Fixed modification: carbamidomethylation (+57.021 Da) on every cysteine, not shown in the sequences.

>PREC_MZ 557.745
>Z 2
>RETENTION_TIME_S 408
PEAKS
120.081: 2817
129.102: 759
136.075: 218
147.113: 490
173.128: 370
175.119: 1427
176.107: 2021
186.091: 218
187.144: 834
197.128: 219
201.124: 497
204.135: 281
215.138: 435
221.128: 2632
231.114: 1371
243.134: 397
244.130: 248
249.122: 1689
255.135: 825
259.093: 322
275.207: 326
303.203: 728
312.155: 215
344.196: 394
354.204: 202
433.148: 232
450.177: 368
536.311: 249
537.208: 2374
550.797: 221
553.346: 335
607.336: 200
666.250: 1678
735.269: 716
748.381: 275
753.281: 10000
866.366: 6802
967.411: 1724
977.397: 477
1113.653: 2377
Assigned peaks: 175.119 (y1+ +R); 450.177 (y3+ +CD); 537.208 (y4+ +S); 666.250 (y5+ +E); 753.281 (y6+ +S); 866.366 (y7+ +I); 967.411 (y8+ +T); 249.122 (b2+ +FT); 433.148 (y3-NH3+); 735.269 (y6-H2O+); 231.114 (b2-H2O+); 344.196 (b3-H2O+); 221.128 (a2+); 173.128 (internal-IS-CO); 187.144 (internal-TI-CO); 197.128 (internal-TI-H2O); 201.124 (internal-IS); 215.138 (internal-TI); 120.081 (immonium F)
Matches:
- FTISESCDR: very high, 99%
Modified residues: only the fixed ones
Formula: C45H71N13O18S
Monoisotopic mass: 1113.4761 Da
Explained intensity: 76%
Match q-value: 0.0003

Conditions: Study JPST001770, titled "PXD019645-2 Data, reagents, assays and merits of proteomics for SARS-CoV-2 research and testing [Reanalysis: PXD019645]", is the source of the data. The peptides result from digestion with trypsin. Acquisition was done on Orbitrap Fusion Lumos.